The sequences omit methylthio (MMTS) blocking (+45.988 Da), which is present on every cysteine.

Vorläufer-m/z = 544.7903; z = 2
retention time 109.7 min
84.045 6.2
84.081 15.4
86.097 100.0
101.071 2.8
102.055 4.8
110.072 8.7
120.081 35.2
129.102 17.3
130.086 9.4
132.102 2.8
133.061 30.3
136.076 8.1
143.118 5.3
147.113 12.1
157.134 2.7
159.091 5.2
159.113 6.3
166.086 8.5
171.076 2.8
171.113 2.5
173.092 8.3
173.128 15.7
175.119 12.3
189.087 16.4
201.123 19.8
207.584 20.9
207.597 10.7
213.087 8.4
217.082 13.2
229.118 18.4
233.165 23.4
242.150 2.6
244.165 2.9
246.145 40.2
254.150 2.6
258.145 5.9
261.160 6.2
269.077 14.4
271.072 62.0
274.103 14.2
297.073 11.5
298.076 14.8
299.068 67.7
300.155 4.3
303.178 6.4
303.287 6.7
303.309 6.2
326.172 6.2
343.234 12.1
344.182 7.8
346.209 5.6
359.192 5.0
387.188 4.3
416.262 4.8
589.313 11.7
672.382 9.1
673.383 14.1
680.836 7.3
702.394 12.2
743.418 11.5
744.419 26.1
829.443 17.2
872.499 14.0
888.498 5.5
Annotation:
| m/z | ion |
|---|---|
| 147.11 | y1 +K |
| 346.21 | y3 +AQ |
| 589.31 | y5 +GW |
| 702.39 | y6 +L |
| 872.50 | y8 +GL |
| 217.08 | b2 +SE |
| 274.10 | b3 +G |
| 387.19 | b4 +L |
| 129.10 | y1-H2O |
| 130.09 | y1-NH3 |
| 258.15 | y2-NH3 |
| 189.09 | a2 |
| 359.19 | a4 |
| 300.16 | int. EGL |
| 84.05 | Imm-E-H2O |
| 84.08 | Imm-K-NH3 |
| 86.10 | Imm-L/I |
| 101.07 | Imm-Q |
| 102.06 | Imm-E |
| 159.09 | Imm-W |
Call: SEGLLGWAQK - 0.85
Modified residues: none | Molecular formula: C49H77N13O15 | Monoisotopic mass: 1087.5662 Da | Precursor error: -0.1 ppm | Bond coverage: 6 of 9 | Taxon: Mus musculus | Order not fixed by the main ion series: S1-E2, G6-W7, A8-Q9

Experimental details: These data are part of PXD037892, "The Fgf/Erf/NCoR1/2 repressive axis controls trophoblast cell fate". The sample originates from Mus musculus. Conditions of this sample: strain: TSGFP trophoblast stem cell line; material: trophoblast stem cells; genotype: Tbl1x-3xFlag overexpression; treatment: PD0325901; dose: 3 µM; extract: anti-FLAG co-immunoprecipitation of nuclear extract, on-bead digest; method: Q Exactive HF. The peptides come from proteins digested with trypsin. Fragmentation type: HCD.